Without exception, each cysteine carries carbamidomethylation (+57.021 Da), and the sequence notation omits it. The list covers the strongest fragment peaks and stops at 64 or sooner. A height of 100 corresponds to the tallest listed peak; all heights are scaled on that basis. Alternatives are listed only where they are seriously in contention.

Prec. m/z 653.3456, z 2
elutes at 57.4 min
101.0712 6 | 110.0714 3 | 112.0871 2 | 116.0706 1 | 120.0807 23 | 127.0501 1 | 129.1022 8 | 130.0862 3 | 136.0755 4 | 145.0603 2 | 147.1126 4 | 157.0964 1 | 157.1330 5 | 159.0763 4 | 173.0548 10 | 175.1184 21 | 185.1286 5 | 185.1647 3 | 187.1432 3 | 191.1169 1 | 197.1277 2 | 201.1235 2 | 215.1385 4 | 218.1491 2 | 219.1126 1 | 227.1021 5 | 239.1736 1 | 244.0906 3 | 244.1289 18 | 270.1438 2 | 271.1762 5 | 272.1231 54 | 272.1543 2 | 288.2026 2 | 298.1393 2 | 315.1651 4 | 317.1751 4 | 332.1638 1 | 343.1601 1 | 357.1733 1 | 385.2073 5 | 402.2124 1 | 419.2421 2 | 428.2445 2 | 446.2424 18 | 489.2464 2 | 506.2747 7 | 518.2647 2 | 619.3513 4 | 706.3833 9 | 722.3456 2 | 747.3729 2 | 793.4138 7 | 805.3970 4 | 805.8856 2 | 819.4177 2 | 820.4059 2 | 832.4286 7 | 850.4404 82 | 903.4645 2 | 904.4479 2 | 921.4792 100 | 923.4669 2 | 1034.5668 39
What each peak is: y9 at 921.4792; y8 at 850.4404; b3 at 272.1231; y10 at 1034.5668; y1 at 175.1184; a3 at 244.1289; b2 at 173.0548; y6 at 706.3833; int(GV-28) at 129.1022; y4 at 506.2747; y7 at 793.4138; y8-18 at 832.4286; int(IA-28) at 157.1330; b4 at 385.2073; int(IA) at 185.1286; y2-17 at 271.1762; y5 at 619.3513; y9-18 at 903.4645; y9-17 at 904.4479; int(SL) at 201.1235; y3 at 419.2421; y2 at 288.2026; y4-17 at 489.2464; a2 at 145.0603; imm(R-17) at 112.0871; int(LSM) at 332.1638; int(GV) at 157.0964; y3-17 at 402.2124
Rank 1: DGVIAGSSLSMIR (very strong)
PTMs: none
Matched intensity: 76%
Backbone bonds with an ion: 11 of 12
From protein: N-acetylglucosamine-6-phosphate deacetylase (HMPREF9195_01385, A0AA87NU25)
Position in protein: 312-324
Neutral mass: 1304.677 Da

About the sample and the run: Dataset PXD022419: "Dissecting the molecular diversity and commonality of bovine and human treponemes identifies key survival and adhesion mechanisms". Experimental condition: material: cell pellet. The digest was prepared with trypsin. MS used: Q Exactive.